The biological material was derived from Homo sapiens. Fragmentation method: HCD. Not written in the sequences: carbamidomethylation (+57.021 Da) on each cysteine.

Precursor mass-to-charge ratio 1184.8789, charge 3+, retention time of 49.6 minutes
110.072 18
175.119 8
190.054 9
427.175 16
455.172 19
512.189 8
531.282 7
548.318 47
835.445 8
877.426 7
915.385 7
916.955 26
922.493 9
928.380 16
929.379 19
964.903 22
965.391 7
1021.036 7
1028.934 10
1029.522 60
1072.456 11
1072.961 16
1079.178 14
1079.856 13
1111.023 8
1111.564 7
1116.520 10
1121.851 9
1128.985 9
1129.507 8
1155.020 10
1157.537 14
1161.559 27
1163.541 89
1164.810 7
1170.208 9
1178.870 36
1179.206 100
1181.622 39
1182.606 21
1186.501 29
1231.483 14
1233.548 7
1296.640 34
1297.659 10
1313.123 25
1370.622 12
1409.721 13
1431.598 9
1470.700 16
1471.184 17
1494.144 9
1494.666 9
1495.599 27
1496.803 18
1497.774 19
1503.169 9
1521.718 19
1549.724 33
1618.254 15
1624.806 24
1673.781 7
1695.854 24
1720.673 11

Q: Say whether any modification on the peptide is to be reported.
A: Yes, as follows: acetylation on the N-terminus and oxidation on M1.

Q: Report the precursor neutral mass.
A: (m/z − 1.00728) × 3 = 3551.615 Da.

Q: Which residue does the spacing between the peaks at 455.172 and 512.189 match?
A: Gap: 57.017 | Match: glycine (G) | Residue mass: 57.021

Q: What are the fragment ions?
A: 110.072 -> H immonium; 175.119 -> y1; 190.054 -> b1; 427.175 -> a3; 455.172 -> b3; 512.189 -> b4; 548.318 -> y4; 916.955 -> y17 2+; 922.493 -> y8; 928.380 -> b8; 929.379 -> b16 2+; 964.903 -> b17 2+; 1028.934 -> b18 2+; 1029.522 -> y19 2+; 1072.456 -> b19 2+; 1072.961 -> b19 2+ isotope; 1079.178 -> y30 3+; 1128.985 -> b20 2+; 1161.559 -> y21 2+; 1163.541 -> precursor-CH4SO 3+; 1178.870 -> precursor-H2O 3+; 1179.206 -> precursor-NH3 3+; 1181.622 -> y11; 1186.501 -> b21 2+; 1231.483 -> b11; 1296.640 -> y12; 1313.123 -> y24 2+; 1370.622 -> y25 2+; 1409.721 -> y13; 1431.598 -> b13-CH4SO; 1470.700 -> y27 2+; 1494.144 -> b28-H2O 2+; 1494.666 -> b28-NH3 2+; 1495.599 -> b13; 1503.169 -> b28 2+; 1549.724 -> y29 2+; 1618.254 -> y30 2+; 1624.806 -> y15; 1673.781 -> y31-NH3 2+; 1695.854 -> y16

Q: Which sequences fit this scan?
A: (+42.01)-M(+15.99)QHGTSLDSTDTYPQHAQSLDGTTSSSIPLYR
Conf.: very high